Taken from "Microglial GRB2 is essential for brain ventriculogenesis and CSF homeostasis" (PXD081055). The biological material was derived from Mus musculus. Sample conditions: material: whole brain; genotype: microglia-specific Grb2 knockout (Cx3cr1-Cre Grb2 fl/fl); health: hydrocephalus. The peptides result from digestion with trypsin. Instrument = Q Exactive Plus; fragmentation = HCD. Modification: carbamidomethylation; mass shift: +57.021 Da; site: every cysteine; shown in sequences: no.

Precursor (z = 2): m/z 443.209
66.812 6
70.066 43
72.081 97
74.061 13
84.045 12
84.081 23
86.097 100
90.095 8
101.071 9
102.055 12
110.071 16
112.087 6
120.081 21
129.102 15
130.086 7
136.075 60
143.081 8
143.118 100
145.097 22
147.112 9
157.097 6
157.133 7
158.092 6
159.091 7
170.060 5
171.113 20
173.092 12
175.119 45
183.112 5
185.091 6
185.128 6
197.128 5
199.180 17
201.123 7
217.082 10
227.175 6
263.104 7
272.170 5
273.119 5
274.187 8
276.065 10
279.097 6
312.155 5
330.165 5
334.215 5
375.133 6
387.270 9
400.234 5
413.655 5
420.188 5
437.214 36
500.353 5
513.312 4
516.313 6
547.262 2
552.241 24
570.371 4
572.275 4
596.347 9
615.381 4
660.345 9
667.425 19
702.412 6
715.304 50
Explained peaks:
ion	m/z
y1 +R	175.119
y3 +FD	437.214
y4 +D	552.241
y5 +Y	715.304
b2 +AV	171.113
y1-NH3	158.092
y2-NH3	273.119
y3-NH3	420.188
a2	143.118
internal DF	263.104
internal YD	279.097
imm. V	72.081
imm. R-NH3	112.087
imm. F	120.081
imm. Y	136.075
Peptide matches: {"AVYDFDR": "95%"}
Mods: none; Cleavages seen: 4 of 6; Neutral mass: 884.403 Da